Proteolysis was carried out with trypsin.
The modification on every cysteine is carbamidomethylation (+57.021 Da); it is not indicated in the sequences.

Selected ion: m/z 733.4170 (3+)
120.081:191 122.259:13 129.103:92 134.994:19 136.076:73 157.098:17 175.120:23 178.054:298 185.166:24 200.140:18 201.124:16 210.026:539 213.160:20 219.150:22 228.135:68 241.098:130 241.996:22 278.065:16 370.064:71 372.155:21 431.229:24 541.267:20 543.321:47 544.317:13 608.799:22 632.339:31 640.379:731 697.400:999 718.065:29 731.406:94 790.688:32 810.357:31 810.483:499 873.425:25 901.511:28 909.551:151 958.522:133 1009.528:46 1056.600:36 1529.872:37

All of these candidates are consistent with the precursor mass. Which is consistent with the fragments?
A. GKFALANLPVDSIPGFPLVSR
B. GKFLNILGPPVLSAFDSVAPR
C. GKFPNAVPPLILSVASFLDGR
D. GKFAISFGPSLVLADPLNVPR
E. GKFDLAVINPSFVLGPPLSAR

Choose E, GKFDLAVINPSFVLGPPLSAR.

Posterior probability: 0.99
Identified fragments:
* 120.081 = Imm-F
* 175.120 = y1
* 185.166 = int(VI-CO)
* 200.140 = int(IN-CO)
* 201.124 = int(LS)
* 213.160 = int(VI)
* 228.135 = int(IN)
* 431.229 = int(PSFV)
* 543.321 = y5
* 632.339 = b6
* 640.379 = y6
* 697.400 = y7
* 731.406 = b7
* 810.483 = y8
* 909.551 = y9
* 958.522 = b9
* 1056.600 = y10